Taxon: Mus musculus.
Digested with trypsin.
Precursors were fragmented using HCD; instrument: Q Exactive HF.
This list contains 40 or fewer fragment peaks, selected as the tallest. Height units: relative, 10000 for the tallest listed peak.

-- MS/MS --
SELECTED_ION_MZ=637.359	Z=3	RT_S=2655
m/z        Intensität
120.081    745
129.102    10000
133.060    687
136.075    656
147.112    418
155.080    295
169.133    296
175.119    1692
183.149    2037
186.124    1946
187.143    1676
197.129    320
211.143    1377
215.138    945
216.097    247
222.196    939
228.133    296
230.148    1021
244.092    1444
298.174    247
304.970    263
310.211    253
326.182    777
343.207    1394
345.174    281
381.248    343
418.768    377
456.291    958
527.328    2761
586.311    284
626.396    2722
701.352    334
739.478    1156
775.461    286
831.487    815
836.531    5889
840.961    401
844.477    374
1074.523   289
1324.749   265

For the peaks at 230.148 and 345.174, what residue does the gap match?
A gap of 115.026 fits aspartate (D), residue mass 115.027.

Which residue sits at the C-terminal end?
Arginine, written R.

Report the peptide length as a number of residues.
18 residues long.

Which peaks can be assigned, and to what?
175.119 = y1, 183.149 = int PL-CO, 186.124 = int GK, 211.143 = int PL, 216.097 = int DQ-CO, 230.148 = b2, 244.092 = int DQ, 310.211 = int PLV, 326.182 = y3-NH3, 343.207 = y3, 345.174 = b3, 381.248 = int PLVA, 418.768 = y8++, 456.291 = y4, 527.328 = y5, 586.311 = b5, 626.396 = y6, 739.478 = y7, 836.531 = y8, 840.961 = y16++, 1324.749 = y13

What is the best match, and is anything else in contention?
TKDQLDSTGKPLVALPAR, probability 0.99

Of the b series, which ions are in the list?
b2, b3 and b5.